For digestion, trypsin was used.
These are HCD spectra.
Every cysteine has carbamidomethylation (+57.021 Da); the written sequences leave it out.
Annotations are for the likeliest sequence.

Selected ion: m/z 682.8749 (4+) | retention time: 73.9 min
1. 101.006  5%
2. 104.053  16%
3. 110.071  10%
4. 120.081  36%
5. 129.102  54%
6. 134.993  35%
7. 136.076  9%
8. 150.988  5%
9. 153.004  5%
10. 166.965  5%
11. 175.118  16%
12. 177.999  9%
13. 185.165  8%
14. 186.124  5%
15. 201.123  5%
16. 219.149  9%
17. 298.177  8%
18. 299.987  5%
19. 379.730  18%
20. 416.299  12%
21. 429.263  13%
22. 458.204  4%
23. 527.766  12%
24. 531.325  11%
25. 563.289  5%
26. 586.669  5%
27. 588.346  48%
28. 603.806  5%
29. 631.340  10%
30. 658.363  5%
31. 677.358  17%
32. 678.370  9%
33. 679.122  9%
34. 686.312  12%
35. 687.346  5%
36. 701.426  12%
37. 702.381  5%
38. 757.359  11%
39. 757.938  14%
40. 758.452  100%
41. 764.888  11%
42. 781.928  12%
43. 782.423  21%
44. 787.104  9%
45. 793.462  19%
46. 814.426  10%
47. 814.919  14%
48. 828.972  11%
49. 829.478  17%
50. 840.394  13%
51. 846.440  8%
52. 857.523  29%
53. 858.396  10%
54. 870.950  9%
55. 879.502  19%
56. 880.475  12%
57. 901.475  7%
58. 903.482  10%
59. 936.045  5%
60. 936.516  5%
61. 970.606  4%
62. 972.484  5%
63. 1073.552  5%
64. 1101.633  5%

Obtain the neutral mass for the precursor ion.
2727.470 Da [(m/z − 1.00728) × 4].

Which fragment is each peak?
758.452 y7+ | 588.346 y5+ | 857.523 y8+ | 879.502 y17++ | 793.462 y15++ | 379.730 y7++ | 829.478 y24+++ | 175.118 y1+ | 104.053 M immonium | 757.938 y14++ | 840.394 b8-H2O+ | 429.263 y8++ | 701.426 y6+ | 527.766 b10-H2O++ | 686.312 b6+ | 416.299 y3+ | 757.359 b7+ | 764.888 b15++ | 531.325 y4+ | 828.972 y16++ | 814.426 b16++ | 858.396 b8+ | 870.950 b17-H2O++ | 678.370 prec-H2O++++ | 186.124 internal GK | 936.045 y18++ | 1101.633 y10+ | 563.289 b11-H2O++ | 586.669 y17+++ | 970.606 y9+ | 458.204 b4+

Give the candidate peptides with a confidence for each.
(-17.03)-QMKSEVATLTAAGKEVMLVGIGDKIR
Assignment confidence: high
Also possible: nothing close

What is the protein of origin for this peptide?
ATP synthase F(1) complex subunit gamma, mitochondrial (ATP5F1C, P36542), residues 113 to 138.